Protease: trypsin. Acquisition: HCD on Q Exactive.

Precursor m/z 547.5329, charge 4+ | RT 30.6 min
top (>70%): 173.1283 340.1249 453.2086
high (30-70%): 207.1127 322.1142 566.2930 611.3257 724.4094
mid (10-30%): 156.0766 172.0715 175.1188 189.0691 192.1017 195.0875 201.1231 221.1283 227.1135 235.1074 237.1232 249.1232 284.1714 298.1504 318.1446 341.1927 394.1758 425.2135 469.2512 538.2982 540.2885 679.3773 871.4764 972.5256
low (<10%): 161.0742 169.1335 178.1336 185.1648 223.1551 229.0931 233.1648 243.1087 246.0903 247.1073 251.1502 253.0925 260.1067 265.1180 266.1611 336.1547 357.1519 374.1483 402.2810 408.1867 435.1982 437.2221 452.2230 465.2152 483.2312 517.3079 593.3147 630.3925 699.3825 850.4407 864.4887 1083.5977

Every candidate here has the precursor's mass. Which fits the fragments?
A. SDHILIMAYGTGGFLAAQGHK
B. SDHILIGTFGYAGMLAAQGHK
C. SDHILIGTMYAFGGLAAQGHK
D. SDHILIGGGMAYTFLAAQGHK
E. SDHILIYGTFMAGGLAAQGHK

SDHILIGGGMAYTFLAAQGHK, option D.

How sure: secure
Marked peaks:
284.17  y2
341.19  y3
469.25  y4
540.29  y5
611.33  y6
724.41  y7
871.48  y8
972.53  y9
340.12  b3
453.21  b4
566.29  b5
679.38  b6
850.44  b9
266.16  y2-18
452.22  y4-17
322.11  b3-18
435.20  b4-18
425.21  a4
538.30  a5
161.07  int GM-28
172.07  int GGG
189.07  int GM
195.09  int GH
207.11  int AY-28
221.13  int TF-28
223.16  int HI-28
235.11  int AY
237.12  int YT-28
246.09  int GGM
247.11  int YT-18
249.12  int TF
251.15  int HI
253.09  int DH
260.11  int GMA
265.12  int YT
318.14  int AYT-18
336.15  int AYT
Looks chimeric with: SLNNQFASFIDKVR (3+, m/z 546.96): y1 175.12, b2 201.12, y3 402.28, y4 517.31, y5 630.39, y7 864.49